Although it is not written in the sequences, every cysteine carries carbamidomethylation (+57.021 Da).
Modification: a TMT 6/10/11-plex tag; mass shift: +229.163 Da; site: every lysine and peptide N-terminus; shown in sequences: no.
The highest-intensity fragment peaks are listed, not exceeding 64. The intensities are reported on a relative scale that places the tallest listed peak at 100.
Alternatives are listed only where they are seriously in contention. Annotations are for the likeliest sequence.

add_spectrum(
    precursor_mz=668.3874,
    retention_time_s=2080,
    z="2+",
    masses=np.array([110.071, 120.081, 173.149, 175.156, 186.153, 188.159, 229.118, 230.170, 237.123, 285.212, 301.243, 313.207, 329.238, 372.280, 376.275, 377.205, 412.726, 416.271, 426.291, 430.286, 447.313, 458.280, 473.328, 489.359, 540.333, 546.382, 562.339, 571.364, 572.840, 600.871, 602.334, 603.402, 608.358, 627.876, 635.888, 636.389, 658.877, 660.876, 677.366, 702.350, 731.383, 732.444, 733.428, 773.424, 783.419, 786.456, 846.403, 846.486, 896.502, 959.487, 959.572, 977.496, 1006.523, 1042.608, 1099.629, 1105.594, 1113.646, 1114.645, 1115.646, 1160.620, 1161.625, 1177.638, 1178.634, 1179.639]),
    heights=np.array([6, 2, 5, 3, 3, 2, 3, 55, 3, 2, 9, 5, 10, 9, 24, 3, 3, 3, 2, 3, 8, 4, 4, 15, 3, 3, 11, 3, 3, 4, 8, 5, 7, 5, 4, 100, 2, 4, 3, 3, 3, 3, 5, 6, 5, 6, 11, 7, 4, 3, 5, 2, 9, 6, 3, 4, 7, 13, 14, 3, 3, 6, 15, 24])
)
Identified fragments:
636.389	precursor-CH4SO++
230.170	intact tag
376.275	y1+
489.359	y2+
846.486	y5+
603.402	y3+
783.419	b5-CH4SO+
959.572	y6+
896.502	b6-CH4SO+
377.205	b1+
540.333	b3-CH4SO+
732.444	y4+
426.291	b2-CH4SO+
Proposed sequence: M[Oxidation]INENLK (0.90)
Modifications: oxidation on M1
Theoretical neutral mass: 1334.7634 Da
Precursor error: -2.3 ppm
Explained intensity: 44%
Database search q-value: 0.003
Measured neutral mass: 1334.760 Da
Probable co-eluting peptide: VSADEDLK, charge 2, m/z 667.88; its peaks: b2+ 416.271, b4+ 602.334, y4+ 733.428, b6+ 846.403, b7+ 959.487, y7+ 1006.523

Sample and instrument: Organism(s): Mus musculus. Experimental condition: strain: C57BL/6N; sex: male and female mixed in TMT set. The proteins underwent trypsin digestion. The spectra come from Orbitrap Exploris 240, and fragmentation was by HCD.